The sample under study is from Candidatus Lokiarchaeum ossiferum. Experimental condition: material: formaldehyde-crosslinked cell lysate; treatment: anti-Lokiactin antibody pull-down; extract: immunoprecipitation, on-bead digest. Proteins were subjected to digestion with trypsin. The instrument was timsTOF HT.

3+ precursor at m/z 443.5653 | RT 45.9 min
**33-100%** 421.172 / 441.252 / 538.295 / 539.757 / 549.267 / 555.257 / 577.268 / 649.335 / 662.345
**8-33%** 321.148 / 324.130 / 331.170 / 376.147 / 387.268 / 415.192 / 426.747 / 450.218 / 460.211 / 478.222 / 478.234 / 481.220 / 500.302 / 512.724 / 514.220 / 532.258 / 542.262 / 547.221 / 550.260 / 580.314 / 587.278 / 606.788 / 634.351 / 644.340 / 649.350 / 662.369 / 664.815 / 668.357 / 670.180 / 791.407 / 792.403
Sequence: KGYEALEPFFK
Match confidence: 0.95
Other contenders: n/a
Mods: none; Chemical formula: C65H93N13O17; Calculated monoisotopic mass: 1327.6812 Da; Precursor mass error: -5.4 ppm; Explained intensity: 41%; Cleavages seen: 5 of 10; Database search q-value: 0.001; Protein: Cyclodeaminase/cyclohydrolase domain-containing protein (NEF87_002880, A0ABY6HT52); Position in protein: 52-62; Order not fixed by the main ion series: K1-E4, F9-K11
Ion assignments: y3 at 441.252, y4 at 538.295, b4 at 478.234, b5 at 549.267, b6 at 662.345, b7 at 791.407, y5-18 at 649.335, b3-18 at 331.170, b4-18 at 460.211, b6-18 at 644.340, int GYEA at 421.172